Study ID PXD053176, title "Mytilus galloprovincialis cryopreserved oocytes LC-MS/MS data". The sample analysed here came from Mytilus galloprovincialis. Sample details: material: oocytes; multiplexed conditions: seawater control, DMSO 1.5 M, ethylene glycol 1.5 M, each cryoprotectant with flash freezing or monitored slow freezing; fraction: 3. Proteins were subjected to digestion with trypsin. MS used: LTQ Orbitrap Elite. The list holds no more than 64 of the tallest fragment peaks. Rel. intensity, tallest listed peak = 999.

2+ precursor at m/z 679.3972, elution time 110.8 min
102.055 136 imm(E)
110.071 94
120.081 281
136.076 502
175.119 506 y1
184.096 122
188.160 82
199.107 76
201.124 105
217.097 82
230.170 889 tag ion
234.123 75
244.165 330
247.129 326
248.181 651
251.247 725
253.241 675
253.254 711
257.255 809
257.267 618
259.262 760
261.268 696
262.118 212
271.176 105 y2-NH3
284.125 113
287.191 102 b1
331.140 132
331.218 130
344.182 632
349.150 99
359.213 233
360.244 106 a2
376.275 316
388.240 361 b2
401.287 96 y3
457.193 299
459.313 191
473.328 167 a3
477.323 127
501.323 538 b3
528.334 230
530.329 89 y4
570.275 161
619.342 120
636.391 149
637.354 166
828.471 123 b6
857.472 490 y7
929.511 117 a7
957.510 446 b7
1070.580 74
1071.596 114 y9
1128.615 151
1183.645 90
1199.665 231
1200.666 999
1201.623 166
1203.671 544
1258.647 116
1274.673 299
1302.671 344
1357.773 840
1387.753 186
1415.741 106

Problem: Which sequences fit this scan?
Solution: [+229.1629]-GTIPTEEILR
Match probability: 0.99

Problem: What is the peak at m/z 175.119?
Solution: The annotation at m/z 175.119 is y1, which stands for the last residue (R), charge 1+.